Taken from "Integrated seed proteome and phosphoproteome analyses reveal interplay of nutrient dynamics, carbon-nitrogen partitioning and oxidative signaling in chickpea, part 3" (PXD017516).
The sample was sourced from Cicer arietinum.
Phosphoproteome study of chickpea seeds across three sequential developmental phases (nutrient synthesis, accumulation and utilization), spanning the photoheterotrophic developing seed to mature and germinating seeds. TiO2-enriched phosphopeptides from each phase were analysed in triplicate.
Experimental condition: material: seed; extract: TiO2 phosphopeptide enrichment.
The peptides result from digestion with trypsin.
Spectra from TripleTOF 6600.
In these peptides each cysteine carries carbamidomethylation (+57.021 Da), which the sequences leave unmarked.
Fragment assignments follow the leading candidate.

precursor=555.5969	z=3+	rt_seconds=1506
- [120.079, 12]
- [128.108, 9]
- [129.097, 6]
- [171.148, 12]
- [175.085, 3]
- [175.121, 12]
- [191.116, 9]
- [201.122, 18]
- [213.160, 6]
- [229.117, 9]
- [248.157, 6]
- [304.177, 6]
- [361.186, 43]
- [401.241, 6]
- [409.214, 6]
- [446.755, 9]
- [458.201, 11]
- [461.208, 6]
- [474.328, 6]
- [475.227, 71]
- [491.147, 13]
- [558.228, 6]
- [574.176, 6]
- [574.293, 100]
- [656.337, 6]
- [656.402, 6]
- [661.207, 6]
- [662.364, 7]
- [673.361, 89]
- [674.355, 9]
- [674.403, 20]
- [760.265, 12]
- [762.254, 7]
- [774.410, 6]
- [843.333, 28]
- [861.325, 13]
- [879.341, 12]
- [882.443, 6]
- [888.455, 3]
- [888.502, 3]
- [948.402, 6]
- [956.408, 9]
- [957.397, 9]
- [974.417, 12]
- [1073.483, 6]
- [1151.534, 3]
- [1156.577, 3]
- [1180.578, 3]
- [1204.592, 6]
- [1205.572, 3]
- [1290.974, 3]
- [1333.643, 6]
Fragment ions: y1 +R (175.121); y3 +GE (361.186); y4 +N (475.227); y5 +V (574.293); y6 +V (673.361); y11 (1204.592); y12 +E (1333.643); b2 +VT (201.122); b4 +ME (461.208); b8 (879.341); y4-17 (458.201); y6-17 (656.337); b5-18 (558.228); b8-18 (861.325); b9-18 (974.417); b10-18 (1073.483); int(LV) (213.160); int(STLV) (401.241); int(MEDD) (491.147)
Candidate peptides:
#1 VTMEDDSTLVVNGER (prob. 0.99)
Modified residues: none
Monoisotopic mass: 1663.7723 Da
Bond coverage: 9 of 14
From protein: 17.1 kDa class II heat shock protein-like (LOC101504383, A0A1S2Y9D7)
Residues: 77-91
Species: Cicer arietinum
Order not fixed by the main ion series: V1-T2, D5-T8, G13-E14